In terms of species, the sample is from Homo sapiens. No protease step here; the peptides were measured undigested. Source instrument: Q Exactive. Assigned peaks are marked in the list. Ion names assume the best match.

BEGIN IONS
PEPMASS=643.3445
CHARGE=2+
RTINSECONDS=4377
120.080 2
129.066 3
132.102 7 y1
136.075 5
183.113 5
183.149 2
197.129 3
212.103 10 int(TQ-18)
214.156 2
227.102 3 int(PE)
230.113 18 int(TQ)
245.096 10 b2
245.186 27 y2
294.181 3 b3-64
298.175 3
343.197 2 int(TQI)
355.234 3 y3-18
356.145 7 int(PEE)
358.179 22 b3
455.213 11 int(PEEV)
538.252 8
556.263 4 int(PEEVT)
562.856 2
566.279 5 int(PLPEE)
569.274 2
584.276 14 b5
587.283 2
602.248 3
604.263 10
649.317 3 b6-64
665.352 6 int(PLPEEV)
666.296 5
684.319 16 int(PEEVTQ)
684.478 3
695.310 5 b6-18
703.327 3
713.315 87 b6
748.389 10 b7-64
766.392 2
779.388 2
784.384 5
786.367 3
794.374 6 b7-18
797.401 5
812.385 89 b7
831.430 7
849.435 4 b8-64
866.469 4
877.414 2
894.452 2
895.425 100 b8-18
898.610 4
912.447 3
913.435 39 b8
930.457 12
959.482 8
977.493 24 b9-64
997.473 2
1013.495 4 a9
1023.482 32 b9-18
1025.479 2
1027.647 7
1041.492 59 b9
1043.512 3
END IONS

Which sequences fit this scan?
M(+15.99)PLPEEVTQIL
ID confidence: 98%

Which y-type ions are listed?
y1 and y2.